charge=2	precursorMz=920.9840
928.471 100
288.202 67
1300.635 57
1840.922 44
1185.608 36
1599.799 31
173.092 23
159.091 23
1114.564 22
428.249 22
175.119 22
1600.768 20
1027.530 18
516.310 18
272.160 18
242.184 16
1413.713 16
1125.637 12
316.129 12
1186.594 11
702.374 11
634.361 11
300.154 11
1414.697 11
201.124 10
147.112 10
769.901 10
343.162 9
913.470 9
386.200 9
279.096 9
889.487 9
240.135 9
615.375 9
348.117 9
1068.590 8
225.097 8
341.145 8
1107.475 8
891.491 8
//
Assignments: 175.119 -> y1+, 288.202 -> y2+, 702.374 -> y6+, 928.471 -> y8+, 1027.530 -> y9+, 1114.564 -> y10+, 1185.608 -> y11+, 1300.635 -> y12+, 1413.713 -> y13+, 1599.799 -> y15+, 242.184 -> b2+, 428.249 -> b4+, 386.200 -> y3-NH3+, 300.154 -> internal-GEI
Call: LKGEIDASVPELEGDLR
Confidence: 0.99
Mods: none
Formula: C79H133N21O29
Monoisotopic mass: 1839.9578 Da
Precursor error: -2.4 ppm
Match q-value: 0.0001
Protein match: Neuroblast differentiation-associated protein AHNAK (AHNAK, Q09666)
Residues: 1795-1811
Protein's organism: Homo sapiens
Neutral mass: 1839.953 Da
Order not shown by the fragments: L1-K2, G3-E4, P10-E11, L12-D15

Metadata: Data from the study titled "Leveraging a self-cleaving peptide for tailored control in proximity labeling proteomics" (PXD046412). Sample source (organism): Homo sapiens. The study tests a T2A self-cleaving peptide and a non-cleavable mutant as matched controls for TurboID proximity labeling, so that the protein of interest is present in both experimental and control setups. It is applied to find interactors of the glucocorticoid receptor and the SARS-CoV-2 nucleocapsid and NSP7 proteins in doxycycline-inducible human cells. Recorded for this sample: material: cells; extract: streptavidin pull-down of biotinylated proteins. enzyme=trypsin. The spectra were recorded on Q Exactive HF. Fragment m/z values are singly charged equivalents where a charge could be assigned, and as recorded otherwise.